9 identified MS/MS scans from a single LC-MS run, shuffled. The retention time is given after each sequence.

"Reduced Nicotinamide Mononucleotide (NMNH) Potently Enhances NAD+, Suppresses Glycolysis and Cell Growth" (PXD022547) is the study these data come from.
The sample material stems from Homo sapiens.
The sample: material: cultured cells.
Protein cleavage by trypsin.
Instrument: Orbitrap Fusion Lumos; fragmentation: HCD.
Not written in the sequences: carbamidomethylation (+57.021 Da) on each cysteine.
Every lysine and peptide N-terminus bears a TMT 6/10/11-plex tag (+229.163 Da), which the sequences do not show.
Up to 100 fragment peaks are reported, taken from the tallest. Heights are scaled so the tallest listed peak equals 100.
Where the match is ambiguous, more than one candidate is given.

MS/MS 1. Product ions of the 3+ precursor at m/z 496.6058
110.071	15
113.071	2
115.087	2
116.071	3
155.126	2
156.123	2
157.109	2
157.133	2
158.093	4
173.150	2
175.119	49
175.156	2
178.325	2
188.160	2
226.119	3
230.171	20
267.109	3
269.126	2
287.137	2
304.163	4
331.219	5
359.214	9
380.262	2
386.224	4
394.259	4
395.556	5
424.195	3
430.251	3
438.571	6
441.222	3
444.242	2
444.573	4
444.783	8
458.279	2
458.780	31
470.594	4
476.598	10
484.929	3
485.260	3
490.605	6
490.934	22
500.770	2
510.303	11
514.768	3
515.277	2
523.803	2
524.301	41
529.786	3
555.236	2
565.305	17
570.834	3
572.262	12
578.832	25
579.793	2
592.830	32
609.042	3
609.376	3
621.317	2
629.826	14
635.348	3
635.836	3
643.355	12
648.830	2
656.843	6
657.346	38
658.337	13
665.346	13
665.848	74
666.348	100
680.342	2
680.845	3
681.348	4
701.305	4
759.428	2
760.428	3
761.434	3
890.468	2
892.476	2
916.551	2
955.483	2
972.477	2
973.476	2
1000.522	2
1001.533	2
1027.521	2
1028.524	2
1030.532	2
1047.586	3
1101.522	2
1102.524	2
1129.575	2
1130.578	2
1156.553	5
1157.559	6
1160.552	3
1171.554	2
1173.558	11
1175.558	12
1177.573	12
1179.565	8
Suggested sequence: EAKEMHER
Confidence: 99%
Marked peaks: imm. H at 110.07 | y1-H2O at 157.11 | y1-NH3 at 158.09 | y1 at 175.12 | tag ion at 230.17 | y2-NH3 at 287.14 | y2 at 304.16 | a1 at 331.22 | b1 at 359.21 | b3^2+ at 394.26 | y3-NH3 at 424.20 | b2 at 430.25 | y3 at 441.22 | b4^2+ at 458.78 | precursor-H2O^3+ at 490.61 | precursor-NH3^3+ at 490.93 | b5^2+ at 524.30 | y6^2+ at 529.79 | y4-NH3 at 555.24 | y7^2+ at 565.31 | y4 at 572.26 | b6^2+ at 592.83 | b7^2+ at 657.35 | y5 at 701.31 | b4 at 916.55 | b5 at 1047.59
Retention time: 18.2 min

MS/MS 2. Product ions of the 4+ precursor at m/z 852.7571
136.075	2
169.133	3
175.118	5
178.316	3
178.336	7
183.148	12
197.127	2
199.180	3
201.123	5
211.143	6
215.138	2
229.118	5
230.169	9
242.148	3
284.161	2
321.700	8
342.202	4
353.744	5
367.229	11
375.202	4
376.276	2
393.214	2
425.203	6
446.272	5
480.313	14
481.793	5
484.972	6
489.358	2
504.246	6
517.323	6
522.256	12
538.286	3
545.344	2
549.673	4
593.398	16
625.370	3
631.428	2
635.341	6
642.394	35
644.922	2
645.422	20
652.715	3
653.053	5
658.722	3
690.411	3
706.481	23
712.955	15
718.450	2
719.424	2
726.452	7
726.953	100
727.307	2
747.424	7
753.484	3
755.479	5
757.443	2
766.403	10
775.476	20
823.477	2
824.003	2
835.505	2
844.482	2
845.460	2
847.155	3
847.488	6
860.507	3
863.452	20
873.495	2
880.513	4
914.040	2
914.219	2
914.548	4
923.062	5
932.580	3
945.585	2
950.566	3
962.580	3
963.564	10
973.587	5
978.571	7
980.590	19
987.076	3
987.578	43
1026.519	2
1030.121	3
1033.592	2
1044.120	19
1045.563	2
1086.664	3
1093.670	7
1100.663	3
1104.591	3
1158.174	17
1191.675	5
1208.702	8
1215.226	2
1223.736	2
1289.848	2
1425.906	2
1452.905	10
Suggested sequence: HLILPEKYPPPTELLDLQPLPVSALR
Confidence: 99%
Marked peaks: imm. Y at 136.08 | int PV-CO at 169.13 | y1 at 175.12 | int LP-CO at 183.15 | int PV at 197.13 | int LD-CO at 201.12 | int LP at 211.14 | int LD at 229.12 | tag ion at 230.17 | int LQ at 242.15 | int PVS at 284.16 | y6^2+ at 321.70 | int LLD at 342.20 | b4^2+ at 353.74 | b1 at 367.23 | int PPPT at 393.21 | int PPTE at 425.20 | y4 at 446.27 | b2 at 480.31 | y9-H2O^2+ at 481.79 | b8^3+ at 484.97 | b9^3+ at 517.32 | int PPPTE at 522.26 | int PPTEL at 538.29 | y5 at 545.34 | b10^3+ at 549.67 | b3 at 593.40 | y6-NH3 at 625.37 | int PPPTEL at 635.34 | y6 at 642.39 | b7^2+ at 645.42 | b13^3+ at 658.72 | b4 at 706.48 | b8^2+ at 726.95 | int PEKY at 747.42 | y7 at 755.48 | b9^2+ at 775.48 | b10^2+ at 824.00 | y8-NH3 at 835.51 | int PEKYP at 844.48 | b12^2+ at 923.06 | b6 at 932.58 | y9-H2O at 962.58 | y9-NH3 at 963.56 | y18^2+ at 978.57 | y9 at 980.59 | b13^2+ at 987.58 | b14^2+ at 1044.12 | y10 at 1093.67 | b15^2+ at 1100.66 | b16^2+ at 1158.17 | y11-NH3 at 1191.68 | y11 at 1208.70 | b7 at 1289.85 | b8 at 1452.91
Retention time: 93.7 min

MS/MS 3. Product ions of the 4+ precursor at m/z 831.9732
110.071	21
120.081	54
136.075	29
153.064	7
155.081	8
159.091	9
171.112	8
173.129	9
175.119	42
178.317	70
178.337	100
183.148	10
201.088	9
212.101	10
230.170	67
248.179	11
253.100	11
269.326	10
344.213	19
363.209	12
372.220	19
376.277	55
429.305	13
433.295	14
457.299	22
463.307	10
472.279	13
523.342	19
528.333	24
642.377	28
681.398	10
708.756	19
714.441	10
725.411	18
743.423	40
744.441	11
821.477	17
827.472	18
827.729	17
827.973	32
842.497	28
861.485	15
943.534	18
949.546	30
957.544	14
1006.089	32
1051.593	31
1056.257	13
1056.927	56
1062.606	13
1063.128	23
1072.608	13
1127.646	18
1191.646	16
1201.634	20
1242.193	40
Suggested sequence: NLANTVTEEILEKAFSQFGKLER
Confidence: 99%
Marked peaks: imm. F at 120.08 | y1 at 175.12 | tag ion at 230.17 | b1 at 344.21 | a2 at 429.31 | b2 at 457.30 | b3 at 528.33 | b4 at 642.38 | y14^3+ at 708.76 | b5-H2O at 725.41 | b5 at 743.42 | precursor-H2O^4+ at 827.47 | precursor-NH3^4+ at 827.73 | precursor-NH3^4+ M+1 at 827.97 | b6 at 842.50 | y18^3+ at 861.49 | b7 at 943.53 | y12^2+ at 949.55 | b13^2+ at 957.54 | y13^2+ at 1006.09 | b9 at 1201.63 | y17^2+ at 1242.19
Retention time: 103.0 min

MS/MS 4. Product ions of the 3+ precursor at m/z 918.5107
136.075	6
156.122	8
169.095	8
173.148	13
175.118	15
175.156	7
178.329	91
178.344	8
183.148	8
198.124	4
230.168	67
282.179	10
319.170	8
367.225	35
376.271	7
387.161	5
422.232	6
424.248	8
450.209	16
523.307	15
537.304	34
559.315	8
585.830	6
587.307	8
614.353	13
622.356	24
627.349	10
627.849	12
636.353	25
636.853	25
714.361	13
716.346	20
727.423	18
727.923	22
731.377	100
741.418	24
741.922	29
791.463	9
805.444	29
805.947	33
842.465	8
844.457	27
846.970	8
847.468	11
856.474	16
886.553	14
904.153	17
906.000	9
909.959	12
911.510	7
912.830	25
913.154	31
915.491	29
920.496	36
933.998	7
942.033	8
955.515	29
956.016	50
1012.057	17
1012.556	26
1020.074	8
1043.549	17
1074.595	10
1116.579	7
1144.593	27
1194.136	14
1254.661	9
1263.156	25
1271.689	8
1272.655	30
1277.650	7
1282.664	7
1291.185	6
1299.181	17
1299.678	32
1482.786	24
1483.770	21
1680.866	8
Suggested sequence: HGYEKPTPIQTQAIPAIMSGR
Confidence: 99%
Marked peaks: imm. Y at 136.08 | int PA at 169.10 | y1 at 175.12 | tag ion at 230.17 | int AIP at 282.18 | y3 at 319.17 | b1 at 367.23 | b2 at 424.25 | y4 at 450.21 | b5^2+ at 537.30 | a3 at 559.32 | b6^2+ at 585.83 | b3 at 587.31 | b7-H2O^2+ at 627.35 | b7-NH3^2+ at 627.85 | b7^2+ at 636.35 | b7^2+ M+1 at 636.85 | y7-NH3 at 714.36 | b4 at 716.35 | y7 at 731.38 | b9^2+ at 741.42 | b9^2+ M+1 at 741.92 | b10^2+ at 805.44 | b10^2+ M+1 at 805.95 | y8 at 844.46 | b11-H2O^2+ at 846.97 | b11-NH3^2+ at 847.47 | precursor-NH3^3+ at 912.83 | y9 at 915.49 | b13^2+ at 955.52 | b13^2+ M+1 at 956.02 | b14^2+ at 1012.06 | b14^2+ M+1 at 1012.56 | y10 at 1043.55 | y11 at 1144.59 | y20^2+ at 1194.14 | y12-H2O at 1254.66 | b7 at 1271.69 | y12 at 1272.66 | y14 at 1482.79 | y16 at 1680.87
Retention time: 54.7 min

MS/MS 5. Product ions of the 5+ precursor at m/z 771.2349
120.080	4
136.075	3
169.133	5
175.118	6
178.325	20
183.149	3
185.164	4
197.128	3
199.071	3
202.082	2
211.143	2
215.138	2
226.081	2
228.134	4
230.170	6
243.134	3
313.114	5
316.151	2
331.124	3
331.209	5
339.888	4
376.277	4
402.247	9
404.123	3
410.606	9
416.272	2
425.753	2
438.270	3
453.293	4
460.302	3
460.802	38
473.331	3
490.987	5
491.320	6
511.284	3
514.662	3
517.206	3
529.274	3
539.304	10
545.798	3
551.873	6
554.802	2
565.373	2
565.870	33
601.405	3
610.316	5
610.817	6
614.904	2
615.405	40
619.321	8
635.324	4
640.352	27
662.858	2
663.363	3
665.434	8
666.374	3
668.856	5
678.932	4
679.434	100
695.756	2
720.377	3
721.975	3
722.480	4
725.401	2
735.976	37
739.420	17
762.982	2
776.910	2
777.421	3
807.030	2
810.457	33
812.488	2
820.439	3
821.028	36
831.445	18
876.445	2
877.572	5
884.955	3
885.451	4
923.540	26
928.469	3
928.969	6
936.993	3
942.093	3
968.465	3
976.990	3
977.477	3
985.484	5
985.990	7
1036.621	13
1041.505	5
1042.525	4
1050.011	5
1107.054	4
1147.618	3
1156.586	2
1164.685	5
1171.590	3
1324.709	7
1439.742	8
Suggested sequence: SVFKPIVQIAVIENSESLDCQLLAVTHAGVR
Confidence: 99%
Marked peaks: imm. F at 120.08 | y1 at 175.12 | int PI-CO at 183.15 | int NS at 202.08 | int PI at 211.14 | int IE-CO at 215.14 | int VQ at 228.13 | tag ion at 230.17 | int IE at 243.13 | int ENS-H2O at 313.11 | int SLD at 316.15 | int ENS at 331.12 | y3 at 331.21 | y4 at 402.25 | int DCQ at 404.12 | b2 at 416.27 | int PIVQ at 438.27 | b4^2+ at 460.80 | int LDCQ at 517.21 | y5 at 539.30 | b6^2+ at 565.87 | b7^2+ at 615.41 | y17^3+ at 619.32 | y6 at 640.35 | y12^2+ at 662.86 | y12^2+ M+1 at 663.36 | b8^2+ at 679.43 | y13^2+ at 720.38 | b9^2+ at 735.98 | y7 at 739.42 | b10-NH3^2+ at 762.98 | y14^2+ at 776.91 | y8 at 810.46 | y15^2+ at 820.44 | b11^2+ at 821.03 | y16-NH3^2+ at 876.45 | b12^2+ at 877.57 | y16^2+ at 884.96 | y16^2+ M+1 at 885.45 | y9 at 923.54 | y17^2+ at 928.47 | y17^2+ M+1 at 928.97 | b13^2+ at 942.09 | y18^2+ at 985.48 | y18^2+ M+1 at 985.99 | y10 at 1036.62 | y19-NH3^2+ at 1041.51 | y19^2+ at 1050.01 | y11 at 1164.69 | y12 at 1324.71 | y13 at 1439.74
Retention time: 101.8 min

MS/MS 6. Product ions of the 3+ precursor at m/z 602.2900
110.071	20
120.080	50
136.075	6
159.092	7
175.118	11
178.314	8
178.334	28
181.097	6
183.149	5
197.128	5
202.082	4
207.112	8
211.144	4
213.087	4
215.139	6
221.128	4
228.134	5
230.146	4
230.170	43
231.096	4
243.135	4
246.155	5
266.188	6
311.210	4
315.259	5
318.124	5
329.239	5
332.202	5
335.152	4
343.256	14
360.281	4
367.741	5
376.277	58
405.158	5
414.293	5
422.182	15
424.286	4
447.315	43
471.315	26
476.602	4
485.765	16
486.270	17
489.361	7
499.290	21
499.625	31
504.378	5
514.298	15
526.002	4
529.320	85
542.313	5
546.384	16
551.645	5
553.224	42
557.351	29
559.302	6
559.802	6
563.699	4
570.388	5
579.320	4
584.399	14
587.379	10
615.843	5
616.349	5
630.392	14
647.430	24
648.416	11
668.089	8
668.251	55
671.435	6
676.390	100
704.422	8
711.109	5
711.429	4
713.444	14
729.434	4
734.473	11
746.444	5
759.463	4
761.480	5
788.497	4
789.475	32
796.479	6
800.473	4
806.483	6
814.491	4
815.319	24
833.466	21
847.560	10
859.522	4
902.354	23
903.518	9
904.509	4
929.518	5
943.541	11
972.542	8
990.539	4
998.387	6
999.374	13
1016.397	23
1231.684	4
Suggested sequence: IADFLNSFDMSCR
Confidence: 99%
Marked peaks: imm. F at 120.08 | y1 at 175.12 | int NS at 202.08 | int LN at 228.13 | tag ion at 230.17 | a1 at 315.26 | y2-NH3 at 318.12 | y2 at 335.15 | b1 at 343.26 | y3-NH3 at 405.16 | b2 at 414.29 | y3 at 422.18 | b3 at 529.32 | y4 at 553.22 | y5 at 668.25 | b4 at 676.39 | a5 at 761.48 | b5 at 789.48 | y6 at 815.32 | y7 at 902.35 | b6 at 903.52 | b7-H2O at 972.54 | y8-H2O at 998.39 | y8-NH3 at 999.37 | y8 at 1016.40
Retention time: 93.8 min

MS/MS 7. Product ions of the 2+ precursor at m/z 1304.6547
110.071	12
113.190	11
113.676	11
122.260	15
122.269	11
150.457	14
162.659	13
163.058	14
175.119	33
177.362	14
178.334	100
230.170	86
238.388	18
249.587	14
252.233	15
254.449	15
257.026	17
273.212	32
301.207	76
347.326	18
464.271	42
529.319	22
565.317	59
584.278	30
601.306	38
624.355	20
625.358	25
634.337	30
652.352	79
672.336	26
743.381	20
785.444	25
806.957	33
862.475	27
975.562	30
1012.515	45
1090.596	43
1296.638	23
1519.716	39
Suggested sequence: AYTSPLIDMFNNPATAAPNSQR
Confidence: 99%
Marked peaks: y1 at 175.12 | tag ion at 230.17 | a1 at 273.21 | b1 at 301.21 | b2 at 464.27 | b3 at 565.32 | y5-NH3 at 584.28 | y5 at 601.31 | a4 at 624.36 | b4-H2O at 634.34 | b4 at 652.35 | y6 at 672.34 | y7 at 743.38 | b6 at 862.48 | b7 at 975.56 | y10 at 1012.52 | b8 at 1090.60
Retention time: 83.2 min

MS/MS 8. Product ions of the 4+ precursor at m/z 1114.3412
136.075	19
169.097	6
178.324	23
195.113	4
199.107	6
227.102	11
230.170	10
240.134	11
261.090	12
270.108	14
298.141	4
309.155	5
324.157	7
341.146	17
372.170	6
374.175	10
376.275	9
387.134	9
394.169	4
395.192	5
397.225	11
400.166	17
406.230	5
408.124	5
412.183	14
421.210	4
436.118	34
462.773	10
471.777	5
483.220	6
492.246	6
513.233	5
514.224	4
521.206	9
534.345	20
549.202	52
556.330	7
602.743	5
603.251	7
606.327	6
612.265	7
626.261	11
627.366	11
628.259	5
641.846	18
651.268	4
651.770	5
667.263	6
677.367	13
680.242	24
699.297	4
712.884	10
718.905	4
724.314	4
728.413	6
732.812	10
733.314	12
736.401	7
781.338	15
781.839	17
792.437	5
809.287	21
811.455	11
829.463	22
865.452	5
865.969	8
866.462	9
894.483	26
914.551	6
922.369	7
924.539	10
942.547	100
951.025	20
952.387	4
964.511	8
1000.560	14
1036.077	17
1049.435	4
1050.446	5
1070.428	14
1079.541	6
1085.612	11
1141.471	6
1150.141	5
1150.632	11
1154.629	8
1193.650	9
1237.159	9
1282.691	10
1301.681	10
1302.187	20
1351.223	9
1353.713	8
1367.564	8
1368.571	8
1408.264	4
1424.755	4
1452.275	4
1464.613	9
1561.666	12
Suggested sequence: TGPAATTLPDGAAAESLVESSEVAVIGFFKDVESDSAK
Confidence: 99%
Marked peaks: tag ion at 230.17 | int PAA at 240.13 | int PDG at 270.11 | int PDGA at 341.15 | y1 at 376.28 | int PDGAA at 412.18 | int PDGAAA at 483.22 | y3 at 534.35 | b4 at 556.33 | b5 at 627.37 | y9^2+ at 718.91 | b6 at 728.41 | y5 at 736.40 | y10^2+ at 792.44 | b7-H2O at 811.46 | b7 at 829.46 | y6 at 865.45 | y11^2+ at 865.97 | y12^2+ at 894.48 | a8 at 914.55 | b8-H2O at 924.54 | b8 at 942.55 | y13^2+ at 951.03 | y7 at 964.51 | y14^2+ at 1000.56 | y15^2+ at 1036.08 | y8 at 1079.54 | y16^2+ at 1085.61 | y17^2+ at 1150.14 | b10 at 1154.63 | y18^2+ at 1193.65 | y19^2+ at 1237.16 | b12 at 1282.69 | y20^2+ at 1301.68 | y20^2+ M+1 at 1302.19 | y21^2+ at 1351.22 | b13 at 1353.71 | b14 at 1424.76
Retention time: 108.2 min

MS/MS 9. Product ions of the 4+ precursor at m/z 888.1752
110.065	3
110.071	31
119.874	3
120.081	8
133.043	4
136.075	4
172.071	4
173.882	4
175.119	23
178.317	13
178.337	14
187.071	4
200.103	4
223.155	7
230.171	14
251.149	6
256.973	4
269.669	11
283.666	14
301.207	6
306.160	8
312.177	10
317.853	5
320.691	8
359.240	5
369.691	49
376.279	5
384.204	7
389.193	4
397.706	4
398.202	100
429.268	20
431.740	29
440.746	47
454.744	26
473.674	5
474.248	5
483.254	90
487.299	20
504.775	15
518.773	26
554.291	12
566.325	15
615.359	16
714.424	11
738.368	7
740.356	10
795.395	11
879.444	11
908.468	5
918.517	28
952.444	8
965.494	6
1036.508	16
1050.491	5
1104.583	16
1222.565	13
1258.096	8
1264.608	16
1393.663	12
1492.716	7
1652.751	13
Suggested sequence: AQHGDGLGAAGGEEPAHICVECGEGFVQGAALR
Confidence: 99%
Marked peaks: imm. H at 110.07 | imm. F at 120.08 | imm. C(cam) at 133.04 | y1 at 175.12 | int GE at 187.07 | int GAA at 200.10 | int HI-CO at 223.16 | tag ion at 230.17 | int HI at 251.15 | b3^2+ at 283.67 | b1 at 301.21 | b4^2+ at 312.18 | y3 at 359.24 | b5^2+ at 369.69 | b6-H2O^2+ at 389.19 | b6^2+ at 398.20 | b2 at 429.27 | b7^2+ at 454.74 | b8-H2O^2+ at 474.25 | b8^2+ at 483.25 | y5 at 487.30 | b9^2+ at 518.77 | b10^2+ at 554.29 | b3 at 566.33 | y6 at 615.36 | y7 at 714.42 | b5 at 738.37 | b14^2+ at 740.36 | b6 at 795.40 | y9 at 918.52 | b8 at 965.49 | y11 at 1104.58 | y12 at 1264.61 | y13 at 1393.66 | y14 at 1492.72 | y15 at 1652.75
Retention time: 56.9 min